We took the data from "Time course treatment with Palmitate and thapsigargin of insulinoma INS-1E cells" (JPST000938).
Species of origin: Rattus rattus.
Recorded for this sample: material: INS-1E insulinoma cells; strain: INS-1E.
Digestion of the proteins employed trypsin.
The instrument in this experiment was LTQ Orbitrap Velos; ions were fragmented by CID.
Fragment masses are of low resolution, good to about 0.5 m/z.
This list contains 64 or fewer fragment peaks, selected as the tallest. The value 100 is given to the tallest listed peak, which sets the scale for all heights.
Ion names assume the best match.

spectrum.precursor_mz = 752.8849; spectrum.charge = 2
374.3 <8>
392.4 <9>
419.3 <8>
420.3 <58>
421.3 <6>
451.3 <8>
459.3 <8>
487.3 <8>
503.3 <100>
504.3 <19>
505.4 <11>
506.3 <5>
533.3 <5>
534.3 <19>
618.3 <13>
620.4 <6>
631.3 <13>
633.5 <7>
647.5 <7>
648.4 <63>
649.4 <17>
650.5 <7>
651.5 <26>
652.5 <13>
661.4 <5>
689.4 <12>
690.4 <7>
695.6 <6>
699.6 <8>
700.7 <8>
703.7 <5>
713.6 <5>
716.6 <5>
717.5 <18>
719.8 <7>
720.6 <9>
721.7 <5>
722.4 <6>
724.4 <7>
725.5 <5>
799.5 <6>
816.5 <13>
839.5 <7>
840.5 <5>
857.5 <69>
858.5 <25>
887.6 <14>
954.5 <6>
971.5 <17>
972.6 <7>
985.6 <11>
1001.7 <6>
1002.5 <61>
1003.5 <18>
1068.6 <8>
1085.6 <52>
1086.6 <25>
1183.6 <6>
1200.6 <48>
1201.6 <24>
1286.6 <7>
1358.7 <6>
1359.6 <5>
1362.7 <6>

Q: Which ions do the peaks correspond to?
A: y4 at 503.3, y8 at 857.5, b3 at 648.4, b7 at 1002.5, b1 at 420.3, y10 at 1085.6, b9-NH3 at 1200.6, y8 M+1 at 858.5, b9-NH3 M+1 at 1201.6, b2 at 534.3, y4 M+1 at 504.3, b7 M+1 at 1003.5, a4 at 717.5, y9 at 971.5, b3 M+1 at 649.4, b6 at 887.6, b3-NH3 at 631.3, y5 at 618.3, b5 at 816.5, y6 at 689.4, a1 at 392.4, y10-NH3 at 1068.6, y6 M+1 at 690.4, y9 M+1 at 972.6, y8-H2O at 839.5, a3 at 620.4, b1 M+1 at 421.3, b5-NH3 at 799.5, y9-NH3 at 954.5

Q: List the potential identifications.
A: (itraq8)-DNNPAADTNLR
Confidence: secure

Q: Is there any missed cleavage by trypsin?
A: Count: 0.

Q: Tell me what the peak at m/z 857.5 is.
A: It is y8 at m/z 857.5: the last 8 residues (PAADTNLR), charge 1+.